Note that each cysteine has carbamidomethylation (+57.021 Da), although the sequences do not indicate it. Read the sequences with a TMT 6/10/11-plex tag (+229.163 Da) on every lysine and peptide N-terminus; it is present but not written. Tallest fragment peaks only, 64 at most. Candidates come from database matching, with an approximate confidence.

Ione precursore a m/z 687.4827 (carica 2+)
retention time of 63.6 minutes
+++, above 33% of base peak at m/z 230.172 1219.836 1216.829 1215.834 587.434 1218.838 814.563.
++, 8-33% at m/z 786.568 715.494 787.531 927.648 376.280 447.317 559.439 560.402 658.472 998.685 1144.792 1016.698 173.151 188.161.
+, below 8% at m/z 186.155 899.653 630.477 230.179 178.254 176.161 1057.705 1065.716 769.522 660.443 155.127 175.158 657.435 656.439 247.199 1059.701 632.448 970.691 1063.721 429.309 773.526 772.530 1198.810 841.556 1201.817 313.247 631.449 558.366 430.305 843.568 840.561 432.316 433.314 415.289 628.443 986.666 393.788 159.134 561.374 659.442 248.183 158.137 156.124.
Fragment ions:
y1	376.28
y2	447.32
y3	560.40
y6	787.53
b1	587.43
b2	658.47
b3	715.49
b4	814.56
b5	927.65
b6	998.69
y2-H2O	429.31
a1	559.44
a2	630.48
a4	786.57
a5	899.65
a6	970.69
intact tag	230.17
Peptide candidates:
#1 KAGVLAK: 0.99
Mods: only the fixed ones | Chemical formula: C55[13C]12H119N12[15N]3O14 | Error: +9.7 ppm | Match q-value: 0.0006 | Species: Desulfitobacterium hafniense | Residues the ladder does not order: none

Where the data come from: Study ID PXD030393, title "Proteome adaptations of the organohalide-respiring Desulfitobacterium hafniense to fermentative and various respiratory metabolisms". Organism(s): Desulfitobacterium hafniense DCB-2. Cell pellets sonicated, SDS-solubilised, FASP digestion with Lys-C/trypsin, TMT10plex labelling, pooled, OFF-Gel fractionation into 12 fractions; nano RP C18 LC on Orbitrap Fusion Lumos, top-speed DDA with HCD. Conditions of this sample: strain: DCB-2; material: cells; extract: OFF-Gel peptide fraction; fraction: 12. Enzymatic digestion was performed using trypsin. Instrument used: Orbitrap Fusion Lumos. Fragmentation used: HCD.